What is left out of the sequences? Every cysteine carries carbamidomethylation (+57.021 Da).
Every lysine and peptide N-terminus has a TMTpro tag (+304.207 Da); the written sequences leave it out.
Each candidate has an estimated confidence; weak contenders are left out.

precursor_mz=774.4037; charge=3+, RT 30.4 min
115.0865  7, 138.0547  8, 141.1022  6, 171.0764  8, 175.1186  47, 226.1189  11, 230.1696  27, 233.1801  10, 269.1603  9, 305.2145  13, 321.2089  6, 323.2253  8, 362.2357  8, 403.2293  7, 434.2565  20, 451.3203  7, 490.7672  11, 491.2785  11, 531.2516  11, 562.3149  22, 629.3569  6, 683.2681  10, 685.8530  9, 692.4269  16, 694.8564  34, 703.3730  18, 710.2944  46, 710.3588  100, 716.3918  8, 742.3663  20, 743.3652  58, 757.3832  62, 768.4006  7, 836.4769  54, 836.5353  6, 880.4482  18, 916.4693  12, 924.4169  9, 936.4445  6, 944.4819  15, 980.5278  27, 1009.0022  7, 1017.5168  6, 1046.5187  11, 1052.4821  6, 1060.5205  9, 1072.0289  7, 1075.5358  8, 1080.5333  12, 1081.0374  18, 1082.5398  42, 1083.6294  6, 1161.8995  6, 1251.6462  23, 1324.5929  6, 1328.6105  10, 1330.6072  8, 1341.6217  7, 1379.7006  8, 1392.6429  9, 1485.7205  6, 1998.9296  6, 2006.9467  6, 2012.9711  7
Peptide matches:
1) EGAPGAEGSPGRDGSP[+15.9949]GAK 0.70
Identified fragments:
* 743.3652 = b13++
* 836.4769 = y6
* 694.8564 = y12-NH3++
* 562.3149 = b3
* 434.2565 = b1
* 703.3730 = y12++
* 880.4482 = y16++
* 692.4269 = y4
* 944.4819 = y18++
* 305.2145 = tag ion
* 916.4693 = b7
* 226.1189 = int. GAP
* 491.2785 = b2
* 1060.5205 = b9
* 685.8530 = b12++
* 716.3918 = b5
* 768.4006 = precursor-H2O+++
* 451.3203 = y1
* 1485.7205 = b13

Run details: In terms of species, the sample is from Homo sapiens. The proteins underwent trypsin digestion. MS/MS on Orbitrap Exploris 480, fragmentation by HCD.